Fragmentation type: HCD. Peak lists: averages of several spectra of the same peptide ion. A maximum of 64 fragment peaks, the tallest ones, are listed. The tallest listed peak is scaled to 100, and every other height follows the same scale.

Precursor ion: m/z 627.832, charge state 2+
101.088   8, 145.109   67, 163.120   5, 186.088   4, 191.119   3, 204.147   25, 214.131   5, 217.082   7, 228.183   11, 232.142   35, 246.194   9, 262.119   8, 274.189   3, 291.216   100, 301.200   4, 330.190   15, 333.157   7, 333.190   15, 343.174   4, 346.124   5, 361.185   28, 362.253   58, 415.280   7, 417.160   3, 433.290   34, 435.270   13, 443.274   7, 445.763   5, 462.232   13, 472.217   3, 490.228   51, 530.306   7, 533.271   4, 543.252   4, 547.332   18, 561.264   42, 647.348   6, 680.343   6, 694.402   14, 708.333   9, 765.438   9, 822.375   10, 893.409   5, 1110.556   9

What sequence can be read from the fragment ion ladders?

The precursor m/z of 627.832 at charge 2+ translates to a neutral mass of 1253.649 Da.

y series, read from the C-terminus, starting from water plus a proton (19.018):
y1 291.216: +272.198 = K(+144.10)
y2 362.253: +71.037 = A
y3 433.290: +71.037 = A
y4 547.332: +114.042 = N
y5 694.402: +147.070 = F
y6 765.438: +71.036 = A
Subtracting the last y ion from MH+: 489.22 = a gap, left open

The b ladder begins at 1.007 (a proton) and is read from the N-terminus:
b1 232.142: +231.135 = S with the terminal +144.10
b2 361.185: +129.043 = E
b3 490.228: +129.043 = E
b4 561.264: +71.036 = A
b5 708.333: +147.069 = F
b6 822.375: +114.042 = N
b7 893.409: +71.034 = A
Spacing between the final b ion and MH+ minus water: 343.24 = tentatively A + K(+144.10), order unknown

Record: peptide [+144.1021]-SEEAFNAAK[+144.1021], matched; mass 1253.650 Da, calculated.

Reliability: almost certain, 99%
Fragment matches:
291.22,y1
145.11,cleaved tag
362.25,y2
490.23,b3
561.26,b4
232.14,b1
433.29,y3
361.19,b2
204.15,a1
547.33,y4
333.19,a2
694.40,y5
462.23,a3
822.38,b6
708.33,b5
765.44,y6
262.12,FN internal
333.16,AFN internal
415.28,y3-H2O
530.31,y4-NH3
680.34,a5
893.41,b7
533.27,a4
186.09,NA internal
543.25,b4-H2O
343.17,b2-H2O
472.22,b3-H2O
274.19,y1-NH3